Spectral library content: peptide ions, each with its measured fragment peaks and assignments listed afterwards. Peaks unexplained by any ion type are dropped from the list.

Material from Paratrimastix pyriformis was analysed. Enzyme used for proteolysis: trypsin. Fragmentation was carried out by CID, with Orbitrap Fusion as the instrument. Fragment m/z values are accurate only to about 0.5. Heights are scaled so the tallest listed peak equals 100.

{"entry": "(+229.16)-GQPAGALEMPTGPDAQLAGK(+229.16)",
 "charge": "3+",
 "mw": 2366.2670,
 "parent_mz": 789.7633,
 "mz_values": [376.43, 412.92, 415.21, 433.34, 434.32, 477.37, 504.25, 505.27, 514.92, 543.41, 617.32, 640.20, 642.52, 661.46, 670.36, 698.90, 707.71, 711.33, 712.49, 745.36, 811.85, 816.42, 824.44, 825.39, 876.05, 932.31, 953.44, 954.34, 968.31, 1028.57, 1029.56, 1084.59, 1282.73, 1283.80, 1284.74, 1339.78, 1340.72],
 "intensity_values": [5, 12, 8, 38, 5, 27, 32, 10, 9, 16, 19, 5, 100, 14, 4, 5, 9, 24, 9, 10, 4, 3, 8, 4, 3, 14, 24, 14, 24, 16, 12, 61, 5, 22, 15, 5, 4],
 "ann": ["y1", "b7++", "b2", "y2", "y2 iso1", "b8++", "y3", "y3 iso1", "y8++", "y9++", "y4", "b5", "y11++", "b12-H2O++", "b12++", "y12-H2O++", "y12++", "b6", "b6 iso1", "y5", "b15++", "y6", "b7", "b7 iso1", "b16++", "b17++", "b8", "b8 iso1", "b18++ or y18-H2O++", "y8", "y8 iso1", "b9", "b11", "y11", "y11 iso1", "b12", "b12 iso1"]}
ID confidence: 99%

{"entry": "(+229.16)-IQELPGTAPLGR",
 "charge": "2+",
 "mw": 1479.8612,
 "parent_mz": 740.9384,
 "mz_values": [315.40, 343.36, 425.20, 442.29, 471.35, 513.27, 572.32, 600.29, 601.39, 671.33, 685.33, 713.44, 714.38, 731.96, 768.39, 769.50, 810.43, 881.55, 968.66, 1010.63, 1039.77, 1120.65, 1121.67, 1138.75, 1306.83],
 "intensity_values": [18, 27, 12, 15, 17, 6, 12, 78, 7, 13, 10, 96, 7, 47, 100, 10, 6, 59, 18, 19, 36, 5, 17, 66, 10],
 "ann": ["a1", "b1", "y4-NH3", "y4", "b2", "y5", "a3", "b3", "b3 iso1", "y7", "a4", "b4", "b4 iso1", "precursor-H2O++", "y8", "y8 iso1", "b5", "y9", "b7", "y10", "b8", "y11-H2O", "y11-NH3", "y11", "b11"]}
ID confidence: 99%

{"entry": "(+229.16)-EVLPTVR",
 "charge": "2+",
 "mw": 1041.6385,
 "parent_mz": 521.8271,
 "mz_values": [158.09, 175.09, 257.17, 274.19, 331.27, 359.22, 430.24, 455.22, 458.25, 459.25, 472.27, 512.80, 543.33, 571.26, 572.26, 585.30, 684.51, 751.34, 769.43, 850.57, 868.47],
 "intensity_values": [5, 36, 9, 5, 13, 33, 7, 19, 33, 3, 23, 68, 5, 100, 8, 19, 48, 25, 53, 20, 39],
 "ann": ["y1-NH3", "y1", "y2-NH3", "y2", "a1", "b1", "a2", "y4-NH3", "b2", "b2 iso1", "y4", "precursor-H2O++", "a3", "b3", "b3 iso1", "y5", "y6", "b5-H2O", "b5", "b6-H2O", "b6"]}
ID confidence: 99%

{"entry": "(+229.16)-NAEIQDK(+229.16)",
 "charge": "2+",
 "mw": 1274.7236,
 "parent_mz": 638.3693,
 "mz_values": [344.22, 376.33, 387.17, 415.31, 491.37, 544.32, 545.25, 602.32, 619.33, 629.53, 657.24, 732.35, 785.40, 861.43, 900.68, 932.48, 933.48],
 "intensity_values": [12, 72, 8, 12, 9, 27, 5, 6, 14, 91, 11, 24, 17, 15, 100, 22, 6],
 "ann": ["b1", "y1", "a2", "b2", "y2", "b3", "b3 iso1", "y3-NH3", "y3", "precursor-H2O++", "b4", "y4", "b5", "y5", "b6", "y6", "y6 iso1"]}
ID confidence: 99%

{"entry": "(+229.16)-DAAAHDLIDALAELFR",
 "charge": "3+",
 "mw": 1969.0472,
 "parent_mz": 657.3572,
 "mz_values": [322.14, 348.28, 405.89, 416.19, 435.29, 462.14, 518.79, 558.30, 564.35, 565.38, 576.25, 611.76, 635.33, 636.52, 668.37, 703.95, 748.41, 768.34, 819.37, 820.33, 824.93, 934.33, 935.13, 1047.60, 1048.40, 1275.78],
 "intensity_values": [6, 7, 95, 5, 9, 100, 43, 13, 13, 5, 85, 64, 44, 7, 20, 17, 28, 13, 14, 6, 12, 47, 26, 24, 6, 5],
 "ann": ["y2", "b5++", "b6++", "b2", "y3", "b7++", "b8++", "b4", "y4", "y4 iso1", "b9++", "b10++", "y5", "y5 iso1", "b11++", "b12++", "y6", "b13++", "y7", "y7 iso1", "b14++", "y8", "y8 iso1", "y9", "y9 iso1", "y11"]}
ID confidence: 99%